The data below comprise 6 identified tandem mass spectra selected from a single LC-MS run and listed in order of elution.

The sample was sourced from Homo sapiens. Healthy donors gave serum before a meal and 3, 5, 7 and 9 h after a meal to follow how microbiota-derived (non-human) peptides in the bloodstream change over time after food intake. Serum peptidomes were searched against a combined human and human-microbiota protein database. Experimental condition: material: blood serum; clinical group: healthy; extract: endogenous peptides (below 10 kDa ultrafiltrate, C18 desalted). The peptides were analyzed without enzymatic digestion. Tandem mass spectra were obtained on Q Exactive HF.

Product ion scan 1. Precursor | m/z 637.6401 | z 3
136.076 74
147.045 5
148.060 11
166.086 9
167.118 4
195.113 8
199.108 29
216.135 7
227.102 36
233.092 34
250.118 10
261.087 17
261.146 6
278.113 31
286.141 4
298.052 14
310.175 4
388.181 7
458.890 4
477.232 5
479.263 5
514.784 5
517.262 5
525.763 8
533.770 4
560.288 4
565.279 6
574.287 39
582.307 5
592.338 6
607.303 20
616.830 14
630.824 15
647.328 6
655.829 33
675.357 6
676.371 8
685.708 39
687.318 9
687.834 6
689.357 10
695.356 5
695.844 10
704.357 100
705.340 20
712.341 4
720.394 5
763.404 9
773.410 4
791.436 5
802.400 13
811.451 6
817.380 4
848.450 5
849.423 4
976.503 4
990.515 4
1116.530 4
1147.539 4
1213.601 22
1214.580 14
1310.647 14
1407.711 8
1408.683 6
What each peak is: y1 +E at 148.060 | y2 +I at 261.146 | y9 at 1116.530 | y10 +P at 1213.601 | y10++ at 607.303 | y11 +P at 1310.647 | y11++ at 655.829 | y12 +P at 1407.711 | y12++ at 704.357 | b2 +YN at 278.113 | y12-H2O++ at 695.356 | y12-NH3++ at 695.844 | b2-NH3 at 261.087 | b14-NH3++ at 817.380 | a2 at 250.118 | int PP-CO at 167.118 | int PP at 195.113 | int PE-CO at 199.108 | int PE at 227.102 | Y immonium at 136.076
Putative peptide: YNPEPPPPRTHYSNIE [0.90]

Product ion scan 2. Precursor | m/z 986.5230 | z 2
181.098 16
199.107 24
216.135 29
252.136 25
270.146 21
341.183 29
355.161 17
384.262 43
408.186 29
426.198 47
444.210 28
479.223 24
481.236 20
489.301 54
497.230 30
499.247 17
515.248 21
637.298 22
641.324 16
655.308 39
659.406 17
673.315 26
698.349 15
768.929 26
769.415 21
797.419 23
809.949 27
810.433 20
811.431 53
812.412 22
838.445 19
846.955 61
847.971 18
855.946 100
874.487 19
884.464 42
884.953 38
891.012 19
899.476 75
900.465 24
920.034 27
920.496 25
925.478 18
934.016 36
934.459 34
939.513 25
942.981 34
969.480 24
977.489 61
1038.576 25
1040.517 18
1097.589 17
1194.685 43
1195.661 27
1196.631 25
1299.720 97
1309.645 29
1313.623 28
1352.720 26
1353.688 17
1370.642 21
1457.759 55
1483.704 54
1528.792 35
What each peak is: y5 at 489.301 | y7 +GL at 659.406 | y13 at 1299.720 | y19++ at 899.476 | b5 at 444.210 | b6 +A at 515.248 | b8 +GT at 673.315 | b14 at 1313.623 | b15 +G at 1370.642 | b18++ +LKV at 855.946 | b19++ +G at 884.464 | b20++ +V at 934.016 | b4-H2O at 355.161 | b5-H2O at 426.198 | b6-H2O at 497.230 | b8-H2O at 655.308 | b17-H2O++ at 797.419 | b18-H2O++ at 846.955 | b20-NH3++ at 925.478 | int PTAAGT at 499.247 | int PNKETA at 641.324
Putative peptide: SSPTAAGTPNKETAGLKVGVS [0.99]

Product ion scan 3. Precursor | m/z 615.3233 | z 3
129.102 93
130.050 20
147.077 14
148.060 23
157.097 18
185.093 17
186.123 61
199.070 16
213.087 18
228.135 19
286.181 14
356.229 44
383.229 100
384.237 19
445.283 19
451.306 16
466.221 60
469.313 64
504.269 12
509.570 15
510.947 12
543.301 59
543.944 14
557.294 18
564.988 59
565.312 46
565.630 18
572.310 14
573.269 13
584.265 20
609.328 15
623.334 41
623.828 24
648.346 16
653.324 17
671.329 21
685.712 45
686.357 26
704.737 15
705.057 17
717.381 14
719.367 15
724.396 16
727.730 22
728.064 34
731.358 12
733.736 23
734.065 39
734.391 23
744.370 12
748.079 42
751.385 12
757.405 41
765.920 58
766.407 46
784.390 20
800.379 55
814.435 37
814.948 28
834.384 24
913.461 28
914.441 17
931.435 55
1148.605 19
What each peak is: y3 +PAV at 286.181 | y4 +P at 383.229 | y7 +AGH at 648.346 | y14++ at 717.381 | y15++ +P at 765.920 | y15+++ at 510.947 | y16++ +P at 814.435 | y16+++ at 543.301 | y17+++ +S at 572.310 | b1 +[+42.0106]-S at 130.050 | b14++ at 731.358 | y15-NH3++ at 757.405 | b2-H2O at 199.070 | p-H2O+++ at 609.328
Putative peptide: [+42.0106]-SSPPEGKLETKAGHPPAV [0.90]

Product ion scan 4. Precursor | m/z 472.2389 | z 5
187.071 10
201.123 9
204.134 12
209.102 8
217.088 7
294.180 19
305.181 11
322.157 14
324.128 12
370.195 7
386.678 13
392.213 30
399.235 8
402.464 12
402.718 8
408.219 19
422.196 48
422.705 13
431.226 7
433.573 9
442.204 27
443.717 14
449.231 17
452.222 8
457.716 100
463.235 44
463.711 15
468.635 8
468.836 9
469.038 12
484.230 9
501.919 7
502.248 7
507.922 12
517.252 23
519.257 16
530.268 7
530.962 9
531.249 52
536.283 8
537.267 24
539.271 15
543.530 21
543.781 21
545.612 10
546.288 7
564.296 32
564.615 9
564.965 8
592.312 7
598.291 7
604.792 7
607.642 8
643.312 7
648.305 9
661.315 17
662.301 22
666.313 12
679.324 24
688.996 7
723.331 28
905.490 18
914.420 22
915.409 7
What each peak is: y2 +FK at 294.180 | y3 +N at 408.219 | y4 +E at 537.267 | y5 +E at 666.313 | y6 +G at 723.331 | y19^5 at 449.231 | b2 +DA at 187.071 | b3 +H at 324.128 | b4 +K at 452.222 | b13+++ at 507.922 | b14+++ +L at 545.612 | b15+++ +G at 564.615 | b16+++ +E at 607.642 | y4-H2O at 519.257 | y5-H2O at 648.305 | y10-H2O++ at 604.792 | p-H2O^5 at 468.635 | p-NH3^5 at 468.836 | p-NH3^5 iso1 at 469.038
Putative peptide: DAHKSEVAHRFKDLGEENFK [0.90]
Further peaks fit a co-eluting peptide: HRHPDEAAFFDTASTGK, 4+, precursor 472.48. Ions: y2 at 204.134 | y3 at 305.181 | y4 at 392.213 | b3 at 431.226 | y6 at 564.296 | y7 at 679.324 | b8 at 914.420

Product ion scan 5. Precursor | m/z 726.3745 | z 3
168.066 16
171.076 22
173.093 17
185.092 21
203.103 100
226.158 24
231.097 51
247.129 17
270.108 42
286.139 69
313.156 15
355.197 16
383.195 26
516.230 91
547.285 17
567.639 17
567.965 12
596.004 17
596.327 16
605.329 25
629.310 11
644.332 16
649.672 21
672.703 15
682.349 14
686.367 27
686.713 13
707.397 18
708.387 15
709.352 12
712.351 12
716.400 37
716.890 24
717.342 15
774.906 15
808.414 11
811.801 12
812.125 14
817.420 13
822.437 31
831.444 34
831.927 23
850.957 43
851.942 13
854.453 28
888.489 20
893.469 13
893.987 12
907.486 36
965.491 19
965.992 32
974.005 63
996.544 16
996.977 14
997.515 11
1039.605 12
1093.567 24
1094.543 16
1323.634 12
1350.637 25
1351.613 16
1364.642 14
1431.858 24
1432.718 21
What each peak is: y2 +LD at 247.129 | y5 +PGD at 516.230 | y6 +I at 629.310 | y8 +PK at 854.453 | y17++ at 974.005 | y17+++ at 649.672 | b2 +TE at 231.097 | b6 at 709.352 | b7 +V at 808.414 | b11 at 1323.634 | b13++ +PK at 774.906 | b14++ +I at 831.444 | b17++ +PGD at 965.992 | y9-H2O at 965.491 | y10-H2O at 1094.543 | b14-H2O++ at 822.437 | a2 at 203.103 | int PGD at 270.108 | int GDL at 286.139 | int EPK at 355.197 | int PVKEEE at 712.351
Putative peptide: TEPQRPVKEEEPKIPGDLD [0.90]

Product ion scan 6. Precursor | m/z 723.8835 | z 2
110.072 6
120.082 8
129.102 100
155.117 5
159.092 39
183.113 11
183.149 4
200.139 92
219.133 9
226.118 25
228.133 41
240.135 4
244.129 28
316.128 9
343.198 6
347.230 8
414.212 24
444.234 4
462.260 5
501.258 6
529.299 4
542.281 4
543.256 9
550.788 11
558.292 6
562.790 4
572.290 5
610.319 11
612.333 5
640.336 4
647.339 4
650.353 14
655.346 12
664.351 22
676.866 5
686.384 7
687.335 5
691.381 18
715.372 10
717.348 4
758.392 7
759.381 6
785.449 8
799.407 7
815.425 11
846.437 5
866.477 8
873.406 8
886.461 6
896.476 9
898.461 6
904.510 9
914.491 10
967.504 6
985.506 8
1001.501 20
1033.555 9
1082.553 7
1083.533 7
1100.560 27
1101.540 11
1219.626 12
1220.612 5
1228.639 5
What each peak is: y2 +VT at 219.133 | y3 +K at 347.230 | y4 +D at 462.260 | y8 at 904.510 | y9 +E at 1033.555 | y10 +W at 1219.626 | y10++ at 610.319 | b2 +NL at 228.133 | b3 +W at 414.212 | b4 +E at 543.256 | b6 +KQ at 799.407 | b8 +SV at 985.506 | b10 +DK at 1228.639 | b11++ +V at 664.351 | y7-H2O at 758.392 | y7-NH3 at 759.381 | b8-H2O at 967.504 | b11-H2O++ at 655.346 | a2 at 200.139 | p-NH3++ at 715.372 | int DK at 244.129 | int WE at 316.128 | int VDK at 343.198 | W immonium at 159.092
Putative peptide: NLWEKQSVDKVT [0.99]